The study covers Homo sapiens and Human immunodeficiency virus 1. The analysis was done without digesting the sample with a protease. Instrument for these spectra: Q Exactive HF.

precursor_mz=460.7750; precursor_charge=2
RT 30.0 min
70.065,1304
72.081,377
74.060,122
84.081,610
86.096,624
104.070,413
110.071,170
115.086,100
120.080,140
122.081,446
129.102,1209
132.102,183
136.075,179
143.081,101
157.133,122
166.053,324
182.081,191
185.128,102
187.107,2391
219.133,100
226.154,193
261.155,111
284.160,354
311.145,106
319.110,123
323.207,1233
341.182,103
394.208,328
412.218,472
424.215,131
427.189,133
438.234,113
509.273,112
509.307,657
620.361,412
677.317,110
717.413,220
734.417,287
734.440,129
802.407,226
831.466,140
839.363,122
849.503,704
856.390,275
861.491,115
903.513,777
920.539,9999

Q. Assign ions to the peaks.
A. 70.065: imm. P; 72.081: imm. V; 187.107: y2; 284.160: y3; 341.182: y4; 438.234: y5; 620.361: b6-NH3; 717.413: b7-NH3; 734.440: b7; 920.539: prec

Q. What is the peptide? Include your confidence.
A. RARVPGPPA
Estimated probability: 99%
Not ruled out: -

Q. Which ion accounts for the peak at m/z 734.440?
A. The peak at m/z 734.440 is the ion b7, which here means the first 7 residues (RARVPGP), charge 1+.

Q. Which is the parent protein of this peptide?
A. Semaphorin-7A (SEMA7A, O75326, Homo sapiens), residues 15 to 23.

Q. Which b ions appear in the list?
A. b7.